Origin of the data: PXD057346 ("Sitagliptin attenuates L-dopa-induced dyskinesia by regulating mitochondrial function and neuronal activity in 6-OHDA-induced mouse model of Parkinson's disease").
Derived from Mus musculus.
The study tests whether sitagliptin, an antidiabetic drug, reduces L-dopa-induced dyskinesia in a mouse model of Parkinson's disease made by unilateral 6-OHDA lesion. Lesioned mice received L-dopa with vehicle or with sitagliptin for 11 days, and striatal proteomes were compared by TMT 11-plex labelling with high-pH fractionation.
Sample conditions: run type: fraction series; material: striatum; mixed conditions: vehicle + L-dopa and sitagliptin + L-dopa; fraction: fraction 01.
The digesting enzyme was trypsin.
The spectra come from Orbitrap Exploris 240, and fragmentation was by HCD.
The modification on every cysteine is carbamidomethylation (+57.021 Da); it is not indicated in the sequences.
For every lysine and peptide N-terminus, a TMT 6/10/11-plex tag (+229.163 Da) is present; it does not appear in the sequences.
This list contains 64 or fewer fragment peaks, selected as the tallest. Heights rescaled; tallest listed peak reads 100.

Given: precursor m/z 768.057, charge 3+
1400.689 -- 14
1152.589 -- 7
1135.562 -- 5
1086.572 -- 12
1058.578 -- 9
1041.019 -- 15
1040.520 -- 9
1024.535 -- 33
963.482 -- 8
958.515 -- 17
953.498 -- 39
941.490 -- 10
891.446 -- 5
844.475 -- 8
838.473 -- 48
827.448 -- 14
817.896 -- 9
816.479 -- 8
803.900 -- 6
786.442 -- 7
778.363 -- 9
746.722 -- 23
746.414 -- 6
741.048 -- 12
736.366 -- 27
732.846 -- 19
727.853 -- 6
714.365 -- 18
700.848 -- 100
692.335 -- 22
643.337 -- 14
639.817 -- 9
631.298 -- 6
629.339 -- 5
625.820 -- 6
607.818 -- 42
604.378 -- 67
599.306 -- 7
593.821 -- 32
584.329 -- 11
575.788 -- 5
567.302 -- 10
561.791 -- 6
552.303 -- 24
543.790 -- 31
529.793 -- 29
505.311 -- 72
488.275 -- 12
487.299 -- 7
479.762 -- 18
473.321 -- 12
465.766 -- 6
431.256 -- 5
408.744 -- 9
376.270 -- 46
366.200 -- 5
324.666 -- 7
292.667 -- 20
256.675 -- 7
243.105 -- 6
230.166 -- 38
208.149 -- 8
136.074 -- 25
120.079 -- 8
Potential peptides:
#1 M(ox)RDFINQQADAYVEK (99%)
Modifications: oxidation on M1; Intensity explained: 48%; Protein: Secretogranin-3 (Scg3, P47867); Protein's organism: Mus musculus; Observed mass: 2301.149 Da; Order not fixed by the main ion series: R2-D3, F4-Q7, A11-Y12
Peak identities:
y2: 505.311
y3: 604.378
y5: 838.473
y1: 376.270
y6: 953.498
cleaved tag: 230.166
y7: 1024.535
immonium Y: 136.074
precursor-CH4SO+++: 746.722
b10++: 732.846
b6-CH4SO: 958.515
b10-CH4SO: 1400.689
b7-CH4SO: 1086.572
b3-CH4SO: 584.329
b4-NH3: 778.363
b8++: 639.817
immonium F: 120.079
y14++: 963.482
b5-CH4SO: 844.475
y8: 1152.589
b3++: 324.666
y2-H2O: 487.299
b3-NH3: 631.298
b5-NH3: 891.446
b7++: 575.788
y8-NH3: 1135.562